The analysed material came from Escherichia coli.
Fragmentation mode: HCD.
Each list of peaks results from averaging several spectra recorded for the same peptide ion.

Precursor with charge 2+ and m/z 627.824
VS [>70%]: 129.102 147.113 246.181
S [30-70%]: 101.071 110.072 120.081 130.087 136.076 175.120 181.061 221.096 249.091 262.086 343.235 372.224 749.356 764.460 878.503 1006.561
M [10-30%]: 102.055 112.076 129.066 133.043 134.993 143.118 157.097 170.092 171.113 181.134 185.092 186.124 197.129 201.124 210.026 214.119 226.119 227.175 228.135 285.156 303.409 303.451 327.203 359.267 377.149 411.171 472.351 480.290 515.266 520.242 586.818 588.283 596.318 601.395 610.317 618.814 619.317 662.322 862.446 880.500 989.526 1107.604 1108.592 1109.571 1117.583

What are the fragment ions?
y1+ 147.113, y2+ 246.181, y3+ 359.267, y4+ 472.351, y5+ 601.395, y6+ 764.460, y7+ 878.503, y8+ 1006.561, y9+ 1107.604, b2+ 249.091, b3+ 377.149, y1-H2O+ 129.102, y1-NH3+ 130.087, y8-NH3+ 989.526, b2-CH4SO+ 185.092, a2+ 221.096, prec-H2O++ 618.814, prec-NH3++ 619.317, int. NYEL 520.242, Imm-Q 101.071, Imm-E 102.055, Imm-Y 136.076

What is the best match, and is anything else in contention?
#1 M[+15.9949]TQNYELIVK, near certain, 99%

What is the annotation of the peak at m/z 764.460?
The ion at m/z 764.460 is y6+, corresponding to the last 6 residues (YELIVK), charge 1+.